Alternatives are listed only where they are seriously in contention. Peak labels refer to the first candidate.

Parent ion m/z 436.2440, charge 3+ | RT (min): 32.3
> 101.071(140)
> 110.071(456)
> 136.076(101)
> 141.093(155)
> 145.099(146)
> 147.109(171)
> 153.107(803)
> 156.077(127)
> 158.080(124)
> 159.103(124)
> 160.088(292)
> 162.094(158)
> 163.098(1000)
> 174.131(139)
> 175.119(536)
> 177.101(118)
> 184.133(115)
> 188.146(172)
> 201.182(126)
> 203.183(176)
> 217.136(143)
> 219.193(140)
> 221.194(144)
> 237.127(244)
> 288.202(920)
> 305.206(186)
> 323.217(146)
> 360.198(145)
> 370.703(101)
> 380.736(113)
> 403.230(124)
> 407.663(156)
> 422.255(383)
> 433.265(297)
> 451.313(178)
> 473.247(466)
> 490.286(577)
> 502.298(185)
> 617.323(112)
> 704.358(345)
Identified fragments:
imm(Q): 101.071
y1: 175.119
y2: 288.202
y3: 403.230
b1: 433.265
b2: 490.286
y4: 502.298
y5: 617.323
y6: 704.358
Top candidate: [+304.2054]-QGLSDVDLR
Chance of being right: 0.99
Next best: n/a
Mods: an iTRAQ 8-plex tag on the N-terminus; Calculated mass: 1305.7195 Da; Mass error: -7.2 ppm; Intensity explained: 31%; Cleavages seen: 8 of 8; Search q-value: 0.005; Source protein: Metalloendopeptidase (C7M84_021846, A0A423S926); Position in protein: 238-246; Species: Penaeus vannamei; Precursor neutral mass: 1305.710 Da; Stretches of unproven order: none

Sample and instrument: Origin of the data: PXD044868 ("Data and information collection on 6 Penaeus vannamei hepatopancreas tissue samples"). Derived from Penaeus vannamei. The sample: material: hepatopancreas; treatment: white spot syndrome virus infection; time: 12 h post infection. Digestion of the proteins employed trypsin. The mass spectrometer was Q Exactive HF.